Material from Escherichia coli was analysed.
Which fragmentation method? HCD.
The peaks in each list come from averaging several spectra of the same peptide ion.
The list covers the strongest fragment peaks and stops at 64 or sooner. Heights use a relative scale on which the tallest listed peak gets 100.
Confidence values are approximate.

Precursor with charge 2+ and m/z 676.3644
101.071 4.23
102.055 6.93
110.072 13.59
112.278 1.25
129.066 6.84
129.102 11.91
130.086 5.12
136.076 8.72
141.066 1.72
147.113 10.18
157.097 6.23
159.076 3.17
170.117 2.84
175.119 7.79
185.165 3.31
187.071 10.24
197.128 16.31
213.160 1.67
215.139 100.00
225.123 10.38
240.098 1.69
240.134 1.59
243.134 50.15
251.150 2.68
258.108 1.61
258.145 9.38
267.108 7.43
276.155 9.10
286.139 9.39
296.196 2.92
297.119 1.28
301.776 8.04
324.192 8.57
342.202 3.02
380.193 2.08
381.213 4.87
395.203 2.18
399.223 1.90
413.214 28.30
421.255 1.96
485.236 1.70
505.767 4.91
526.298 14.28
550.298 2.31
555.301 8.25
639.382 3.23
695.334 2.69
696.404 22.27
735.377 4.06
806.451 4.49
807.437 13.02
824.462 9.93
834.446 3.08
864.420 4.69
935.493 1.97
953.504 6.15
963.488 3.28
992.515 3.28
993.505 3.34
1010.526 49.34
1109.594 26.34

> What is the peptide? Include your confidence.
1. EIVGEQGLLHEK, 99%

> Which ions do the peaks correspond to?
147.11: y1 +K
276.16: y2 +E
413.21: y3 +H
526.30: y4 +L
639.38: y5 +L
696.40: y6 +G
824.46: y7 +Q
953.50: y8 +E
1010.53: y9 +G
505.77: y9²⁺
1109.59: y10 +V
555.30: y10²⁺
243.13: b2 +EI
342.20: b3 +V
399.22: b4 +G
129.10: y1-H2O
130.09: y1-NH3
258.15: y2-H2O
395.20: y3-H2O
806.45: y7-H2O
807.44: y7-NH3
935.49: y8-H2O
992.52: y9-H2O
993.51: y9-NH3
225.12: b2-H2O
324.19: b3-H2O
381.21: b4-H2O
695.33: b7-H2O
102.06: a1
215.14: a2
157.10: internal-VG
159.08: internal-GE-CO
185.17: internal-IV-CO
187.07: internal-GE
213.16: internal-IV
240.10: internal-EQ-H2O
251.15: internal-LH
258.11: internal-EQ
267.11: internal-HE
286.14: internal-VGE
380.19: internal-LHE
421.26: internal-GLLH
101.07: imm(Q)
110.07: imm(H)

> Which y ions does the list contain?
y1, y2, y3, y4, y5, y6, y7, y8, y9 and y10.

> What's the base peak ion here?
The peak at m/z 215.139 comes from a2, that is, the first 2 residues (EI), charge 1+, minus CO.